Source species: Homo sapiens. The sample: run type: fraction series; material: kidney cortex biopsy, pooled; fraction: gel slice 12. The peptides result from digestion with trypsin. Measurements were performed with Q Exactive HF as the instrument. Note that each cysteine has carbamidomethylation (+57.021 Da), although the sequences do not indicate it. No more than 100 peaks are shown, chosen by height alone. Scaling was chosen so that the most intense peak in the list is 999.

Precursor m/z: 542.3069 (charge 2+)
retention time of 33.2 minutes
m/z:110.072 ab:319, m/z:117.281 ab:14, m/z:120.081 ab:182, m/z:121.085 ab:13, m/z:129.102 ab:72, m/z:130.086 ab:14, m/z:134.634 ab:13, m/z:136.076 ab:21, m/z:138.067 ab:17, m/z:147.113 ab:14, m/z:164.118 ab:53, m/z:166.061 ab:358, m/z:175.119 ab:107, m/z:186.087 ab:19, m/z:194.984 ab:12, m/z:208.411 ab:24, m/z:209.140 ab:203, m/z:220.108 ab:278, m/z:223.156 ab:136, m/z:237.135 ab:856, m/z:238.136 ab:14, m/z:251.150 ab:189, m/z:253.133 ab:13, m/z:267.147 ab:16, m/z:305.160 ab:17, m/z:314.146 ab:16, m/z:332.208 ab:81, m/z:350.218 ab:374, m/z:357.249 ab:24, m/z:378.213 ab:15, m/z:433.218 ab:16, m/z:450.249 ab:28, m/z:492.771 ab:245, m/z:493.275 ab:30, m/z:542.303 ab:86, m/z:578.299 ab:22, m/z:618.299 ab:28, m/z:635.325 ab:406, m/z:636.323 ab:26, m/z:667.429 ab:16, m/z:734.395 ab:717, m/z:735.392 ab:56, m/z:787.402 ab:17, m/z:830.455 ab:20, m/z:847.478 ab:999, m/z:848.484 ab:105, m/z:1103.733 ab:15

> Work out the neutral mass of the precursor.
The expression (m/z − 1.00728) × 2 evaluates to 1082.599 Da.

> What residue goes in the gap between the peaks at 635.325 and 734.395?
It works out to 99.070, which fits valine (V) (residue mass 99.068).

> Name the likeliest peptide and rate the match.
VHLVGQGAFR
Confidence: 0.99

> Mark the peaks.
immonium H 110.072
immonium F 120.081
immonium F isotope 121.085
y1 175.119
internal GQ 186.087
a2 209.140
internal HL-CO 223.156
b2 237.135
b2 isotope 238.136
internal HL 251.150
y2-NH3 305.160
internal GQGA 314.146
b3-H2O 332.208
b3 350.218
y4-NH3 433.218
y4 450.249
y9++ 492.771
y9++ isotope 493.275
parent++ 542.303
y5 578.299
y6-NH3 618.299
y6 635.325
y7 734.395
y7 isotope 735.392
y8-NH3 830.455
y8 847.478
y8 isotope 848.484

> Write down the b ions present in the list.
b2 and b3.